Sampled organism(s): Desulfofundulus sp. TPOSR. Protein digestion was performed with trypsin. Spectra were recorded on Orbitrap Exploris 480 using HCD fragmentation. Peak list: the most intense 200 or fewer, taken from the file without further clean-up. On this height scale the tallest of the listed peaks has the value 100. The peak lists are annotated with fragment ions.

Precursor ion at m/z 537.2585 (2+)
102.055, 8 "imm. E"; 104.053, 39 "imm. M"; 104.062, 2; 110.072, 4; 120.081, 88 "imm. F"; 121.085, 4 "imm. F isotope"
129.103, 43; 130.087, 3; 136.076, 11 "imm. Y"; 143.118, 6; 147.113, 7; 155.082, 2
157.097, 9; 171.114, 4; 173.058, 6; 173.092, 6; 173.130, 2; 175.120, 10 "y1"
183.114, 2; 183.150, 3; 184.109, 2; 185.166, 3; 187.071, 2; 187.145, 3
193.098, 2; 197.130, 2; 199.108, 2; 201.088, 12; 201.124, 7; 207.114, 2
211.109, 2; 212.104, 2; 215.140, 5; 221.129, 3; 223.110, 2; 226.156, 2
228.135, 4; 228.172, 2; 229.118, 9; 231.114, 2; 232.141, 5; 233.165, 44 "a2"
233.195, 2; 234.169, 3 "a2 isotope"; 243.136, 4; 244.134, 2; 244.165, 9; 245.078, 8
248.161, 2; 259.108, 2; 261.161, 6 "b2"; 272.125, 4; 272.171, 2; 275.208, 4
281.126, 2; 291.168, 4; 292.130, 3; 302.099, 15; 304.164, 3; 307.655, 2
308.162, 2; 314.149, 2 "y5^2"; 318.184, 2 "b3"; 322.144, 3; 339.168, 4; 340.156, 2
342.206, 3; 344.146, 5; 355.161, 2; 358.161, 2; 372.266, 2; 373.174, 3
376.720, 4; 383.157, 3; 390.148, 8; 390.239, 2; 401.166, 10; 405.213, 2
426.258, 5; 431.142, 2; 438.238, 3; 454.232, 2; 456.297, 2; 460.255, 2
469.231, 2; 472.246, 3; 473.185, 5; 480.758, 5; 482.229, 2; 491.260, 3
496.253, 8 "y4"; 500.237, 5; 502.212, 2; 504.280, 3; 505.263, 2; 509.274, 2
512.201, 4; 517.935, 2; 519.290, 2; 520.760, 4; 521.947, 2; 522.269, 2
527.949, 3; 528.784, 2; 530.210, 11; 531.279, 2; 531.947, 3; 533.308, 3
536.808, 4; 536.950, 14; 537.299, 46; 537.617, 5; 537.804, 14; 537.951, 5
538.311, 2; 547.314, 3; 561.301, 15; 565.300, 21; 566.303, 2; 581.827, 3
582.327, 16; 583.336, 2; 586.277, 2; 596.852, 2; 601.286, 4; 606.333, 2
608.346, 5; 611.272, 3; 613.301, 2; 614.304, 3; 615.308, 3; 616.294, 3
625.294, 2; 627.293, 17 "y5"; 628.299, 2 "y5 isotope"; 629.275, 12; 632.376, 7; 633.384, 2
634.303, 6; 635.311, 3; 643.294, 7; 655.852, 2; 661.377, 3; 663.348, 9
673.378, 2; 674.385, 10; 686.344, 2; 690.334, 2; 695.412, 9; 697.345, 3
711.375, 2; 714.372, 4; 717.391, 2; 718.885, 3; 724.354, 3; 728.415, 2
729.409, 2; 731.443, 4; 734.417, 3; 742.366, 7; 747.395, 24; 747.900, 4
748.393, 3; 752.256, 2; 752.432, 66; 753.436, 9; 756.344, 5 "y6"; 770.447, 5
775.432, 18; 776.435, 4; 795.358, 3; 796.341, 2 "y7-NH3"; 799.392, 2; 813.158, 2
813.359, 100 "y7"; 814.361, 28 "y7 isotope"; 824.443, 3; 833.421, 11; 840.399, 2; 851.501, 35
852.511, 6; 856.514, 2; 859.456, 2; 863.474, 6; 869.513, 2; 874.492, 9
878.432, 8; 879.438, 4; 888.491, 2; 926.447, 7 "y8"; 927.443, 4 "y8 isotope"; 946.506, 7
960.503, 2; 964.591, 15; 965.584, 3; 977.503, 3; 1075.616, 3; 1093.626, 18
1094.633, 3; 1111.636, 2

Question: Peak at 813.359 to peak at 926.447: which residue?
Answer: The separation is 113.088, consistent with leucine or isoleucine (L/I) at residue mass 113.084.

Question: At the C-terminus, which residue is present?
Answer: Arginine, symbol R.

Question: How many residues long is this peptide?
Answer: It has 9 residues.

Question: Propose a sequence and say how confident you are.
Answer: FIGEMSYAR
Reliability: confident, 99%

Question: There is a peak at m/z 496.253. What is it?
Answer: The ion at m/z 496.253 is y4, corresponding to the last 4 residues (SYAR), charge 1+.

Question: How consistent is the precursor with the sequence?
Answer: Calculated m/z: 537.2579; error: +1.2 ppm.